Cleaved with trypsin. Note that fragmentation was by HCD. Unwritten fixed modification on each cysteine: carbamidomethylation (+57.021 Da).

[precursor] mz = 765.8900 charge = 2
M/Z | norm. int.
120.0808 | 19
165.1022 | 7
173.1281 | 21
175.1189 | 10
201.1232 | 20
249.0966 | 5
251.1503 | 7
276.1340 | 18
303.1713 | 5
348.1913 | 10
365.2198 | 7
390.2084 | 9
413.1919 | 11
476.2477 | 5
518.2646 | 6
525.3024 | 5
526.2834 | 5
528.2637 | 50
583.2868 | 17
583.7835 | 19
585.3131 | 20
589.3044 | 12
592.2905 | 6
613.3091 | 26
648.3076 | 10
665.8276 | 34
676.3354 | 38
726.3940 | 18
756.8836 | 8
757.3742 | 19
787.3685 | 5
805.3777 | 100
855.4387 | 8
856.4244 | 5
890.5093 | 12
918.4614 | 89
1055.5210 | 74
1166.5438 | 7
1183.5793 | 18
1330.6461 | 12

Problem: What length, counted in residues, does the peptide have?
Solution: It contains 13 residues.

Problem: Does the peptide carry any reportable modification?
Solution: Yes. Modification(s): deamidation on Q7.

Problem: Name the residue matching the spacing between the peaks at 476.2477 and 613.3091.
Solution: gap=137.0614; residue=histidine (H); residue mass=137.0589

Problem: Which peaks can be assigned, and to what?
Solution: 175.1189 -> y1 +R | 390.2084 -> y3 +SQ | 518.2646 -> y4 +Q | 589.3044 -> y5 +A | 676.3354 -> y6 +S | 805.3777 -> y7 +Q[Deamidated] | 918.4614 -> y8 +I | 1055.5210 -> y9 +H | 528.2637 -> y9++ | 1183.5793 -> y10 +Q | 592.2905 -> y10++ | 1330.6461 -> y11 +F | 665.8276 -> y11++ | 201.1232 -> b2 +SI | 348.1913 -> b3 +F | 476.2477 -> b4 +Q | 613.3091 -> b5 +H | 726.3940 -> b6 +I | 855.4387 -> b7 +Q[Deamidated] | 787.3685 -> y7-H2O | 1166.5438 -> y10-NH3 | 583.2868 -> y10-H2O++ | 583.7835 -> y10-NH3++ | 173.1281 -> a2 | 585.3131 -> a5 | 756.8836 -> prec-H2O++ | 757.3742 -> prec-NH3++ | 251.1503 -> int(HI) | 276.1340 -> int(FQ) | 413.1919 -> int(FQH) | 120.0808 -> imm F

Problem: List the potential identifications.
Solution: SIFQHIQ[Deamidated]SAQSQR
P(correct): 99%
Runners-up: none found

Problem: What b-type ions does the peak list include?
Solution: b2, b3, b4, b5, b6 and b7.

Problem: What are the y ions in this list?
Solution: y1, y3, y4, y5, y6, y7, y8, y9, y10 and y11.

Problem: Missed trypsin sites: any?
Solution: No, none.